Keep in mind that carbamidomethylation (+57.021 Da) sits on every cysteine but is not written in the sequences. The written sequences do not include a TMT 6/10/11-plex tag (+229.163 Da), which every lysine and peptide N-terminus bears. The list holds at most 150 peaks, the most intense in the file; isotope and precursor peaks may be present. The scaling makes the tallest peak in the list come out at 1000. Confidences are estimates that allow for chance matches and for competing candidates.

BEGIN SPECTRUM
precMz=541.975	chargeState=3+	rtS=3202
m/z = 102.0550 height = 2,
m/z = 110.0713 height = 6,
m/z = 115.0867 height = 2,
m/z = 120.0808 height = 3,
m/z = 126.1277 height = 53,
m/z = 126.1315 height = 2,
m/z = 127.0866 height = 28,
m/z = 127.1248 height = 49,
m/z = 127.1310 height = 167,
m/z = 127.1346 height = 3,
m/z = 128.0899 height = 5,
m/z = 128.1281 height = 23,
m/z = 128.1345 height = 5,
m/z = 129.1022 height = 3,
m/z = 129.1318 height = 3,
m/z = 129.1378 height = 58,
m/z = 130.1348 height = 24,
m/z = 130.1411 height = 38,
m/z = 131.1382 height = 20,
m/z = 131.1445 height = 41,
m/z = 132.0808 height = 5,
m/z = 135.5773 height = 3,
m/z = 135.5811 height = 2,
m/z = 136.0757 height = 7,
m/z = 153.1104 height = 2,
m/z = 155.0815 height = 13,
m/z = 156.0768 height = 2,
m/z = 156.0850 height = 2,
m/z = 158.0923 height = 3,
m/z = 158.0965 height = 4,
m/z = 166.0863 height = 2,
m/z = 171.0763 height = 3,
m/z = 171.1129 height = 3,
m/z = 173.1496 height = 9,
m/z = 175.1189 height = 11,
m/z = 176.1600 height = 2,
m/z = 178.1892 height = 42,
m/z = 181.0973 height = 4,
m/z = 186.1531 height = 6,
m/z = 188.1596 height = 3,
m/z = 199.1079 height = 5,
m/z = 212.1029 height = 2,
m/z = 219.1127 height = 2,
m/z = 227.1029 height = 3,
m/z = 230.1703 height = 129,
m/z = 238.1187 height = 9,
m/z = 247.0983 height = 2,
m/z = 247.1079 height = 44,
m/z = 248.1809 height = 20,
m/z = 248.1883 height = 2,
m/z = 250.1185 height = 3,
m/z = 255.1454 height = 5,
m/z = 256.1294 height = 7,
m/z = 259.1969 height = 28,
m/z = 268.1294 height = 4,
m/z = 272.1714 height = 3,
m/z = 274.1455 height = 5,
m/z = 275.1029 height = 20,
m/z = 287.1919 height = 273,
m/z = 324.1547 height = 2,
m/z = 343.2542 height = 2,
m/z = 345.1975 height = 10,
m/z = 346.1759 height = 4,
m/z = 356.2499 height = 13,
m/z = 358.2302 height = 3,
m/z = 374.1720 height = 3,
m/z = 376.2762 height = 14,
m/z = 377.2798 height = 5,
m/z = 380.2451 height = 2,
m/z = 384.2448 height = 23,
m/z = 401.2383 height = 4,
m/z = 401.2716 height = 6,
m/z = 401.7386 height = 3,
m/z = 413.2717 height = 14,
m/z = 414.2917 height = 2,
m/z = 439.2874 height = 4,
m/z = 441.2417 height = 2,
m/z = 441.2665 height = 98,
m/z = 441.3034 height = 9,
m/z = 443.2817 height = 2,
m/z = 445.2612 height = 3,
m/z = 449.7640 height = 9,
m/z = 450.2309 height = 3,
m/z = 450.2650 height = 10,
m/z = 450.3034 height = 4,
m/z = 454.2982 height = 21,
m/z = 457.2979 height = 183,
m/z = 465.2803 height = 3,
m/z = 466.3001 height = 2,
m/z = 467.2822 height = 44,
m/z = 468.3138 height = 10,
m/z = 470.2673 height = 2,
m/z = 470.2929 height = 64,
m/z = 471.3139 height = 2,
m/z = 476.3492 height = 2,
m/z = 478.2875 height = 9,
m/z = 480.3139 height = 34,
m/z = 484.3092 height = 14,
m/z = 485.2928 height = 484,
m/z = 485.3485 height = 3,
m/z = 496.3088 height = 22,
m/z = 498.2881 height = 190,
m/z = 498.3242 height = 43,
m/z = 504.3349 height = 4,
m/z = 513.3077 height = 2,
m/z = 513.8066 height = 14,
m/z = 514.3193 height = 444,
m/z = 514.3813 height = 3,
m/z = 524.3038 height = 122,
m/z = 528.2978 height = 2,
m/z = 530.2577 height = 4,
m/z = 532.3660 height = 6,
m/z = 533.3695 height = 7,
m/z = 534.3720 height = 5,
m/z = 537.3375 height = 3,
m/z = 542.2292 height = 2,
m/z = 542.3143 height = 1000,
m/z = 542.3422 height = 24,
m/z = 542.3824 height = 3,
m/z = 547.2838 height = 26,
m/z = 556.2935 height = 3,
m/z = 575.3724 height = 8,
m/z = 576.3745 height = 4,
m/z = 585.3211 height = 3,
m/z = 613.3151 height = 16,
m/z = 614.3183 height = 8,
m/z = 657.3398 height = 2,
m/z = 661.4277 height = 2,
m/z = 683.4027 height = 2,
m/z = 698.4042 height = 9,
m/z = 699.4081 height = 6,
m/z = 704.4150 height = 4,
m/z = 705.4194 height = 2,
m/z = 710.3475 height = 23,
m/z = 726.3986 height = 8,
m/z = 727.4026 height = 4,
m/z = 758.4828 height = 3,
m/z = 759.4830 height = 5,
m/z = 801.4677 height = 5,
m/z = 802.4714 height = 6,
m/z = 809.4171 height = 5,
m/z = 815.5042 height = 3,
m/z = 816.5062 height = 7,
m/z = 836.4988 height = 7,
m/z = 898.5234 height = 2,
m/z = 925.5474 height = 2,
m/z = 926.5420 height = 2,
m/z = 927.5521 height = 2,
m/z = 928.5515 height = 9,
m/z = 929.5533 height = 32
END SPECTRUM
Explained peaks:
y1: 376.28
y2: 504.33
y3: 575.37
y4: 704.42
y5: 801.47
y5^2+: 401.24
y6: 898.52
y6^2+: 449.76
b1: 345.20
b3: 556.29
b4: 613.32
b5: 726.40
a3: 528.30
a4: 585.32
a5: 698.40
E immonium: 102.06
whole tag: 230.17
tag reporter: 126.13
tag reporter: 126.13
tag reporter: 127.12
tag reporter: 127.13
tag reporter: 127.13
tag reporter: 128.13
tag reporter: 128.13
tag reporter: 129.13
tag reporter: 129.14
tag reporter: 130.13
tag reporter: 130.14
tag reporter: 131.14
tag reporter: 131.14
y1 iso1: 377.28
y5^2+ iso1: 401.74
y3 iso1: 576.37
b4 iso1: 614.32
a5 iso1: 699.41
y4 iso1: 705.42
b5 iso1: 727.40
Proposed peptides:
#1 DPNGLPPEAQK | 90%
Mods: only the fixed ones
Bonds covered: 9 of 10
From protein: Retinol-binding protein 4 (RBP4, P02753)
Protein's organism: Homo sapiens
Order not shown by the fragments: P2-N3

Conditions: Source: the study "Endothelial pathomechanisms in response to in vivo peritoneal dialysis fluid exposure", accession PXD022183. Sample: Homo sapiens. The study examines how exposure to conventional glucose-based peritoneal dialysis fluid changes the proteome of peritoneal vascular endothelium. Omental arterioles were micro-dissected from biopsies of children on peritoneal dialysis and of age-matched controls with normal renal function, then compared by TMT multiplexed proteomics; a parallel in vitro endothelial cell model tested dialysis fluid with and without alanyl-glutamine. Micro-dissected arteriolar rings lysed in urea/thiourea/CHAPS buffer, FASP tryptic digestion, TMT 10-plex labelling, pooled, high-pH reverse-phase offline fractionation, low-pH nano-LC-MS/MS with data-dependent top-15 HCD on Orbitrap. Proteolysis was carried out with trypsin. Mass spectrometer Q Exactive, fragmentation HCD.